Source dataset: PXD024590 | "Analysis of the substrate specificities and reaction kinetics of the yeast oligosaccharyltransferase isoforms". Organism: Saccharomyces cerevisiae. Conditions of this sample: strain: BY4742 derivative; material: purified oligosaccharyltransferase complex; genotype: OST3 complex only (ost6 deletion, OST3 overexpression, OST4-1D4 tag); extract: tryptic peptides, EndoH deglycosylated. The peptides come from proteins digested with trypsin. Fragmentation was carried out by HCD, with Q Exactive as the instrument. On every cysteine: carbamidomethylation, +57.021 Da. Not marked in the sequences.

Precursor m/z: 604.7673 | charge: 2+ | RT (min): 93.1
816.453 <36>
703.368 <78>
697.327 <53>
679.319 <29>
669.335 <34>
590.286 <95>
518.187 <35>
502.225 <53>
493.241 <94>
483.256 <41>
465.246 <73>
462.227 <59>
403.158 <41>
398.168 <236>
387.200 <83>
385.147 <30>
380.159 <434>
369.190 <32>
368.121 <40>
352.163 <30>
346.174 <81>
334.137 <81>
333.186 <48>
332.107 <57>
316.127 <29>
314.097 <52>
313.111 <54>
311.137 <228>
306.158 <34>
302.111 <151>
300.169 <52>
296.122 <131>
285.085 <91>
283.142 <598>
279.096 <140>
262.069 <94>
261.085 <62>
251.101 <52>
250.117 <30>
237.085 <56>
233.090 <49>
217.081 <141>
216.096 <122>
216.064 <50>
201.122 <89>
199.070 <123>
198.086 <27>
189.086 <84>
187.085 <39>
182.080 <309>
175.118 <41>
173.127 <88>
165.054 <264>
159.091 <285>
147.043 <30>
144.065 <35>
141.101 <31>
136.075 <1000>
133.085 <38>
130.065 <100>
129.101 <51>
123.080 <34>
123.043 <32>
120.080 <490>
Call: FYSLWDTNY (0.98)
PTMs: none
Theoretical neutral mass: 1207.5186 Da
Precursor error: +1.2 ppm
Matched intensity: 73%
Bonds covered: 5 of 8
Taxon: Saccharomyces cerevisiae
Annotation: Imm-F at 120.080; Imm-Y at 136.075; Imm-W at 159.091; internal SL-CO at 173.127; y1 at 182.080; internal DT-CO at 189.086; internal TN-H2O at 198.086; internal DT-H2O at 199.070; internal SL at 201.122; internal TN at 216.096; internal DT at 217.081; internal YS-H2O at 233.090; internal YS at 251.101; y2-NH3 at 279.096; a2 at 283.142; y2 at 296.122; internal LW at 300.169; internal WD at 302.111; b2 at 311.137; internal SLW-H2O at 369.190; b3-H2O at 380.159; internal WDT-H2O at 385.147; internal SLW at 387.200; b3 at 398.168; internal WDT at 403.158; b4-H2O at 493.241; internal SLWD at 502.225; a5 at 669.335; b5-H2O at 679.319; b5 at 697.327